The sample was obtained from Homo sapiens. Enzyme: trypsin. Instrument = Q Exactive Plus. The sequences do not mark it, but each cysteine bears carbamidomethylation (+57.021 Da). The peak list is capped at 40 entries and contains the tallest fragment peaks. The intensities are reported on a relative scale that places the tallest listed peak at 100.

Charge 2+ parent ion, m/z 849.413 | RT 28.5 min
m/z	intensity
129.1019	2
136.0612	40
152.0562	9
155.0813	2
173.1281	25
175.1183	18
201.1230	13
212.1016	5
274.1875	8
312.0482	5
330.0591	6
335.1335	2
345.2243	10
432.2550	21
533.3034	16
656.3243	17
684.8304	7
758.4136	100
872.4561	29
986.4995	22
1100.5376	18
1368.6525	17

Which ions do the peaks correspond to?
y1 +R at 175.1183 | y2 +V at 274.1875 | y3 +A at 345.2243 | y4 +S at 432.2550 | y5 +T at 533.3034 | y7 +PQ at 758.4136 | y8 +N at 872.4561 | y9 +N at 986.4995 | y10 +N at 1100.5376 | y12(2+) +PN at 656.3243 | y13 +G at 1368.6525 | y13(2+) at 684.8304 | b2 +TV at 201.1230 | a2 at 173.1281 | internal GP at 155.0813 | internal PN at 212.1016

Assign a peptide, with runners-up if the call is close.
TVEGPNNNNPQTSAVR - very strong

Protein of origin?
General transcription factor II-I (GTF2I, P78347), residues 687 to 702.

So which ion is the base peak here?
Identity of m/z 758.4136: y7 - the last 7 residues (PQTSAVR), charge 1+.

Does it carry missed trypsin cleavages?
It has none.